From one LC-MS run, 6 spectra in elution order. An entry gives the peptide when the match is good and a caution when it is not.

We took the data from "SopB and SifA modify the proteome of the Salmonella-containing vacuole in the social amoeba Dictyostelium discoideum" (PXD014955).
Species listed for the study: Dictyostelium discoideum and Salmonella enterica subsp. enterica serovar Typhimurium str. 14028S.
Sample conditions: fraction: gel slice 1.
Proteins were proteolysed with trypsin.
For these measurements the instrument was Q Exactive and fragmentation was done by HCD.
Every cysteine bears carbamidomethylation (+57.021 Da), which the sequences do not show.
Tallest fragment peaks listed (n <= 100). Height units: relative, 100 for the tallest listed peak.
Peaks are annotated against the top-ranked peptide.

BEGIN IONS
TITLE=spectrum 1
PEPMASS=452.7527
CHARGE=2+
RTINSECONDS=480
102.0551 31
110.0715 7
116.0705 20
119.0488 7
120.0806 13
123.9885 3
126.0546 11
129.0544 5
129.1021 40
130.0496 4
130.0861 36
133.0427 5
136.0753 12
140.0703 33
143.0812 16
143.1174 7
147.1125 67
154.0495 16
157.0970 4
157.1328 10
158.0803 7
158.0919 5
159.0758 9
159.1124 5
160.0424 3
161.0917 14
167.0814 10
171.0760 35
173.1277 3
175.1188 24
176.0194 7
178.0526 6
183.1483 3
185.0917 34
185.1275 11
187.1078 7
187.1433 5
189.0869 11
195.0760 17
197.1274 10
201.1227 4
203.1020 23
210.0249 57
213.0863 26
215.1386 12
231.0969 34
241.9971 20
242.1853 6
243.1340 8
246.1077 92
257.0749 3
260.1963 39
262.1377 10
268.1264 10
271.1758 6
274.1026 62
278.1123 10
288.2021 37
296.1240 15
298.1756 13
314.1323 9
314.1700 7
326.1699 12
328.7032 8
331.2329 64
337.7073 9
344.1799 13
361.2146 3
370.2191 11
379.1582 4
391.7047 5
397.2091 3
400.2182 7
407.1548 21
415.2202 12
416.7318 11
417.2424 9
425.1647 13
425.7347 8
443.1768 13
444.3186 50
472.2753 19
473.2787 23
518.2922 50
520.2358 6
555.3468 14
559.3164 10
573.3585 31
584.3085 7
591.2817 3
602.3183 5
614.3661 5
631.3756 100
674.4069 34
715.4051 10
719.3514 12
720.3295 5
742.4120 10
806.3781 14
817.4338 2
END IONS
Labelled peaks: {"147.1125": "y1", "260.1963": "y2", "331.2329": "y3", "444.3186": "y4", "573.3585": "y5", "674.4069": "y6", "337.7073": "y6^2", "231.0969": "b2", "129.1021": "y1-18", "130.0861": "y1-17", "242.1853": "y2-18", "555.3468": "y5-18", "328.7032": "y6-18^2", "213.0863": "b2-18", "314.1323": "b3-18", "443.1768": "b4-18", "102.0551": "a1", "203.1020": "a2", "314.1700": "int. EIA", "326.1699": "int. TEI-18", "344.1799": "int. TEI", "415.2202": "int. TEIA"}
Peptide call: ETTEIALK
How sure: 98%
Mods: none
Precursor error: -0.5 ppm
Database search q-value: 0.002
Protein: Dynein heavy chain, cytoplasmic (dhcA, P34036)

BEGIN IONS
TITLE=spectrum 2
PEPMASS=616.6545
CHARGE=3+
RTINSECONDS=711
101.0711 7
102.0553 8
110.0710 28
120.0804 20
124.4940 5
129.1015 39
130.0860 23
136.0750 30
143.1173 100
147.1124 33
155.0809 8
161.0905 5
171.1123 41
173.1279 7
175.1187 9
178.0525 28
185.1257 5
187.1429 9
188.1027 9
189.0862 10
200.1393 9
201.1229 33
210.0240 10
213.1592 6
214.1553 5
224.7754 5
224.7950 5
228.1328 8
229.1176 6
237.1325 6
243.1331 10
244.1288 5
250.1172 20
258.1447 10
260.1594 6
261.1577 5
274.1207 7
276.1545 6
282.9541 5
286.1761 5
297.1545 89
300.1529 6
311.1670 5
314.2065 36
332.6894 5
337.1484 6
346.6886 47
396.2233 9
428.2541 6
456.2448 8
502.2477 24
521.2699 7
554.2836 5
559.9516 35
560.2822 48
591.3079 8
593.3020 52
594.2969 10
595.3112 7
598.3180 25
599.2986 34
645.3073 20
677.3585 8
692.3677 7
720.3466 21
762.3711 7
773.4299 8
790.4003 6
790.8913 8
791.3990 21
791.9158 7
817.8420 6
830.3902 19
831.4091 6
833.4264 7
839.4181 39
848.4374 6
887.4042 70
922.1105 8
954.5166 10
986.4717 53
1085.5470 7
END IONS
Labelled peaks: {"147.1124": "y1", "276.1545": "y2", "830.3902": "y7", "887.4042": "y8", "986.4717": "y9", "1085.5470": "y10", "790.8913": "y15^2", "839.4181": "y16^2", "559.9516": "y16^3", "171.1123": "b2", "129.1015": "y1-18", "130.0860": "y1-17", "258.1447": "y2-18", "143.1173": "a2", "456.2448": "int. PGTSL", "593.3020": "int. PGTSLH", "102.0553": "imm E", "110.0710": "imm H", "560.2822": "y16^3 M+1"}
Peptide call: AVPGTSLHVVGPNDDIEK
How sure: 90%
Mods: none
Precursor error: -0.4 ppm
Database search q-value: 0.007
Protein: Eukaryotic translation initiation factor 5B (eif5b, Q54XP6)

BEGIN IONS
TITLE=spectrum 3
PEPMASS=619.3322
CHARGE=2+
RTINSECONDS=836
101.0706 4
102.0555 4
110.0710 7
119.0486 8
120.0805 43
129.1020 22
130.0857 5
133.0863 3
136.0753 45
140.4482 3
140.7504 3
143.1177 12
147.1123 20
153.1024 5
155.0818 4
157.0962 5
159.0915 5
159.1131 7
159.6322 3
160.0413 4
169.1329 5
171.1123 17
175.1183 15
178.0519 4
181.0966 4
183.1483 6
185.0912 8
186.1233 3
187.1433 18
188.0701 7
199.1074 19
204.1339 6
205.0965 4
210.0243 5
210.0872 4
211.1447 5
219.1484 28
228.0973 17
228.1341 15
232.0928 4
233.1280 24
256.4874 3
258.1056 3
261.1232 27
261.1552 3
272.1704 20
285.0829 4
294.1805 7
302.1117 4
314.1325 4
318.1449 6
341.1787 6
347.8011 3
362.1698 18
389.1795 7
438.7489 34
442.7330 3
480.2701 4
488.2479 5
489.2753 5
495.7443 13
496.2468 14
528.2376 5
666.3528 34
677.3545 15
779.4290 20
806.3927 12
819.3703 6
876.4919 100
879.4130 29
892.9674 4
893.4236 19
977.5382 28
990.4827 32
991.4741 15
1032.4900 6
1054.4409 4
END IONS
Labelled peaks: {"175.1183": "y1", "666.3528": "y5", "876.4919": "y7", "438.7489": "y7^2", "977.5382": "y8", "489.2753": "y8^2", "261.1232": "b2", "362.1698": "b3", "480.2701": "y8-18^2", "233.1280": "a2", "101.0706": "imm Q", "136.0753": "imm Y"}
Peptide call: YPTPLSYQIR
How sure: 60%

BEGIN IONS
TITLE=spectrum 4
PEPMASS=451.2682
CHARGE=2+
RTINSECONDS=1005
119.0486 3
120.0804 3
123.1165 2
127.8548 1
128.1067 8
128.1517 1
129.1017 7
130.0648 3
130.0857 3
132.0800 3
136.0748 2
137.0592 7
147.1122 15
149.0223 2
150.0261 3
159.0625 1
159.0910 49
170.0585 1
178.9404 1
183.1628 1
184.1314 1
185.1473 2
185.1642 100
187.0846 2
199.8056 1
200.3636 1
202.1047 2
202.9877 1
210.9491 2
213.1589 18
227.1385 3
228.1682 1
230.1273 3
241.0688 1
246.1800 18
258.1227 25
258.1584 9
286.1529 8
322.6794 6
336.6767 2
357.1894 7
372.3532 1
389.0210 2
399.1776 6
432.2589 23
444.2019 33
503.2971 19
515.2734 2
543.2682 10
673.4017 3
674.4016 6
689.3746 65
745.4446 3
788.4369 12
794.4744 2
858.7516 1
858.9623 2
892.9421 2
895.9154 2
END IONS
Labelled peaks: {"147.1122": "y1", "246.1800": "y2", "432.2589": "y3", "503.2971": "y4", "689.3746": "y5", "788.4369": "y6", "213.1589": "b2", "129.1017": "y1-18", "130.0857": "y1-17", "228.1682": "y2-18", "336.6767": "y5-17^2", "185.1642": "a2", "230.1273": "int. WA-28", "258.1227": "int. WA", "258.1584": "int. VW-28", "286.1529": "int. VW", "357.1894": "int. VWA", "444.2019": "int. WAW", "543.2682": "int. VWAW", "159.0910": "imm W"}
Peptide call: LVWAWVK
How sure: 98%
Mods: none
Precursor error: -0.3 ppm
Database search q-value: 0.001
Protein: Monalysin Pore-forming domain-containing protein (DDB_G0282815, Q54RZ4)

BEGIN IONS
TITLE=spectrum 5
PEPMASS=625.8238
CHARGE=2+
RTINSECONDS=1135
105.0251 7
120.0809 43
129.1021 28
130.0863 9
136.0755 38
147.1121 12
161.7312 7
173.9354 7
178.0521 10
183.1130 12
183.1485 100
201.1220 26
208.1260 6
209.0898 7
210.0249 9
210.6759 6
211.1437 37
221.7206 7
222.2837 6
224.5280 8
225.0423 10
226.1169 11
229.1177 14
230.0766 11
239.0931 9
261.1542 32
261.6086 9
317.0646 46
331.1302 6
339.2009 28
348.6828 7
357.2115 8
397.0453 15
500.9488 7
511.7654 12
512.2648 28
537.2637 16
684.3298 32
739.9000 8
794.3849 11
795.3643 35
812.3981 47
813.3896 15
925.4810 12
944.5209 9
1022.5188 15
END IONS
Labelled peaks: {"147.1121": "y1", "261.1542": "y2", "537.2637": "y4", "684.3298": "y5", "812.3981": "y6", "925.4810": "y7", "1022.5188": "y8", "511.7654": "y8^2", "229.1177": "b2", "129.1021": "y1-18", "130.0863": "y1-17", "794.3849": "y6-18", "795.3643": "y6-17", "201.1220": "a2", "339.2009": "int. PIQ", "120.0809": "imm F"}
Peptide call: IDPIQFFENK
How sure: 99%
Mods: none
Precursor error: -1.0 ppm
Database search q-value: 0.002
Protein: DNA-dependent protein kinase catalytic subunit (dnapkcs, Q54UC0)

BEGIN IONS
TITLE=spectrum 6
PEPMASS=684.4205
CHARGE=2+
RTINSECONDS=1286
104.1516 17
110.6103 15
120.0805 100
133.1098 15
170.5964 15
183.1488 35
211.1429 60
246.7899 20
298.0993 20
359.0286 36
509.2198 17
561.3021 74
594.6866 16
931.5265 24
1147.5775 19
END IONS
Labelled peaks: {"561.3021": "y5", "931.5265": "y9", "211.1429": "b2", "183.1488": "a2"}
Peptide call: IPILGSILPM(+15.99)IGK
How sure: 80%